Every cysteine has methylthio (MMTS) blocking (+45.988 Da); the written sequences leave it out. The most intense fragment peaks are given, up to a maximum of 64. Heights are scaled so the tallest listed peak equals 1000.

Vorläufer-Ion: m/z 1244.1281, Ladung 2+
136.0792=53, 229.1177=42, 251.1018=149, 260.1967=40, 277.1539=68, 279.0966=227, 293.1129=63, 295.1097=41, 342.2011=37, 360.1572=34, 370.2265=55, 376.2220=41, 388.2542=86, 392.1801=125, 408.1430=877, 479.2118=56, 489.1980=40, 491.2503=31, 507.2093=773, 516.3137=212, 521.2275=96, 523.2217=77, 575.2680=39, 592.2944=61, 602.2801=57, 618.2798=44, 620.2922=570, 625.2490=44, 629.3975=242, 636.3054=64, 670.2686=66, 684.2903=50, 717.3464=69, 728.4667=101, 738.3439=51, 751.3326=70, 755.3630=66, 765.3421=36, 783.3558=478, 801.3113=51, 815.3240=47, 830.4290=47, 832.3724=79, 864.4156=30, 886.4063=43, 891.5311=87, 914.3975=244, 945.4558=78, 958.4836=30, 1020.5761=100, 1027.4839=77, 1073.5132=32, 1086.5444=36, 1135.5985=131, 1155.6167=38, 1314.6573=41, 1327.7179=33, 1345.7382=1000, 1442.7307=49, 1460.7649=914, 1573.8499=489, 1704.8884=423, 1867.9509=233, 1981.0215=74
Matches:
  DYEVIYMIDPIDEYVIQQLK (45%)
  DYEVLYMIDPIDEYVIQQLK (45%)
Mass alone cannot separate the I and L versions.
Explained peaks for the leading candidate: y2 (260.1967), y3 (388.2542), y4 (516.3137), y5 (629.3975), y6 (728.4667), y7 (891.5311), y8 (1020.5761), y9 (1135.5985), y11 (1345.7382), y12 (1460.7649), y13 (1573.8499), y14 (1704.8884), y15 (1867.9509), y16 (1981.0215), b2 (279.0966), b3 (408.1430), b4 (507.2093), b5 (620.2922), b6 (783.3558), b7 (914.3975), b8 (1027.4839), y11-H2O (1327.7179), b4-H2O (489.1980), b5-H2O (602.2801), b6-H2O (765.3421), a2 (251.1018), a4 (479.2118), a5 (592.2944), a6 (755.3630), a7 (886.4063), internal-EV (229.1177), internal-IY (277.1539), internal-YE (293.1129), internal-YM (295.1097), internal-EVI (342.2011), internal-MID (360.1572), internal-VIY (376.2220), internal-YEV (392.1801), internal-IDEY (521.2275), internal-YMID (523.2217), internal-PIDEY (618.2798), internal-PIDEYV (717.3464)

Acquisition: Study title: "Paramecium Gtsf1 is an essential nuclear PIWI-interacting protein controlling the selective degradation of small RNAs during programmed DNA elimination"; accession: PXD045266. In terms of species, the sample is from Paramecium triaurelia. Experimental condition: strain: 51; material: whole cells; time: about 1.5 h before onset of autogamy; extract: anti-FLAG immunoprecipitation. Protein digestion was performed with trypsin. Mass spectrometer used: LTQ Orbitrap Elite.